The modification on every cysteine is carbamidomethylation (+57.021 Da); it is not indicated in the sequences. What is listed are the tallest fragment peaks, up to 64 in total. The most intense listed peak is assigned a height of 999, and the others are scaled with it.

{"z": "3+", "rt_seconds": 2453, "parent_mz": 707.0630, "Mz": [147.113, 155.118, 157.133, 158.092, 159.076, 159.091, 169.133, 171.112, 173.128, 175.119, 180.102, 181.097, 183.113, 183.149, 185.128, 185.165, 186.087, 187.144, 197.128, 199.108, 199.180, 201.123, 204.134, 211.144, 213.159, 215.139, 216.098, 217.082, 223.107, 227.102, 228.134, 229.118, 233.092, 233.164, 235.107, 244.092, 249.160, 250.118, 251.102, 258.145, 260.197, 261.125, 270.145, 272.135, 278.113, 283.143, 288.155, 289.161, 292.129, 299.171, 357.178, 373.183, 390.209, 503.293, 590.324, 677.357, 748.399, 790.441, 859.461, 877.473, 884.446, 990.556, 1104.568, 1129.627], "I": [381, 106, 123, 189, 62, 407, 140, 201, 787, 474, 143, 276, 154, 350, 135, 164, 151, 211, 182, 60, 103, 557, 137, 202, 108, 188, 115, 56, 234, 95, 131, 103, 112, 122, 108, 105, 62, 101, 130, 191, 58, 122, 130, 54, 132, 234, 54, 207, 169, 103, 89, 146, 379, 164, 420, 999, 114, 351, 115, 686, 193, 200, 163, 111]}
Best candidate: IPLKELANYSISLSSLTGGR
ID confidence: uncertain
Close rivals: IPLKELANYSISLSSITGGR - uncertain
Measured neutral mass: 2118.167 Da
Assigned peaks (first sequence):
| m/z | ion |
|---|---|
| 677.357 | y7 |
| 877.473 | y9 |
| 175.119 | y1 |
| 590.324 | y6 |
| 390.209 | y4 |
| 790.441 | y8 |
| 183.149 | a2 |
| 289.161 | y3 |
| 211.144 | b2 |
| 990.556 | y10 |
| 158.092 | y1-17 |
| 503.293 | y5 |
| 373.183 | y4-17 |
| 270.145 | internal SIS-18 |
| 216.098 | internal TGG |
| 859.461 | y9-18 |
| 1129.627 | b10 |
| 299.171 | internal LAN |
| 272.135 | y3-17 |
| 288.155 | internal SIS |

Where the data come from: The proteins were cleaved with trypsin. Setup: Q Exactive, HCD.